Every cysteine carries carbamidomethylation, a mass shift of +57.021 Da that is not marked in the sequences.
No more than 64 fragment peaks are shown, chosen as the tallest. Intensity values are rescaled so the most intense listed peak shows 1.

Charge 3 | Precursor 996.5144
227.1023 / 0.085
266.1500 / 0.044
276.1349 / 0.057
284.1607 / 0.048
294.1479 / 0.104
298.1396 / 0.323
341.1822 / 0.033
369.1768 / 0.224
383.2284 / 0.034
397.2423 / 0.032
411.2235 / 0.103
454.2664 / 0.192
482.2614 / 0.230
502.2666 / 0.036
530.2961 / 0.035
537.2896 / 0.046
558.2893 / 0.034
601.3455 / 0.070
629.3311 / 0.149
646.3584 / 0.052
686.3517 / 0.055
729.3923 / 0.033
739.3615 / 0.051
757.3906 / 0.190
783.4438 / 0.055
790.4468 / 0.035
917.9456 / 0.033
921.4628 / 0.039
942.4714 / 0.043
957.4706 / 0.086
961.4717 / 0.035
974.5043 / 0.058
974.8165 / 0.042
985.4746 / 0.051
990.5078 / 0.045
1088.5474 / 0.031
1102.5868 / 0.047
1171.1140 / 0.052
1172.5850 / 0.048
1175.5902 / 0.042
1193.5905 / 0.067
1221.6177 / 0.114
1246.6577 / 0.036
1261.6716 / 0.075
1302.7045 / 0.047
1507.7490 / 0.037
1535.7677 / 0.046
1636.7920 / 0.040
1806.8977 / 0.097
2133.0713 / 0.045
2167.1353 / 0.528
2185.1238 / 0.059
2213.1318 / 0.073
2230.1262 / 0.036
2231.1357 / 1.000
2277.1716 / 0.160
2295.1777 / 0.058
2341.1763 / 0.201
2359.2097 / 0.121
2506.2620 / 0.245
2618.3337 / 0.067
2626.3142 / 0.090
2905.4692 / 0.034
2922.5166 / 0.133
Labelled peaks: nothing assigned
Likeliest peptide: not identified

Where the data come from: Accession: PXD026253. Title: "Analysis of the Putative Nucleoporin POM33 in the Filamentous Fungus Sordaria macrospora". Sample species: Sordaria macrospora. The sample: material: mycelium; medium: biomalt maize medium (BMM), liquid; time: 3 days growth; extract: anti-TagRFP-T pulldown, in-gel tryptic digest. Proteolytic enzyme: trypsin. The mass spectrometer used for acquisition was Q Exactive HF. Where isotope peaks gave a fragment's charge, it was converted to its singly charged m/z.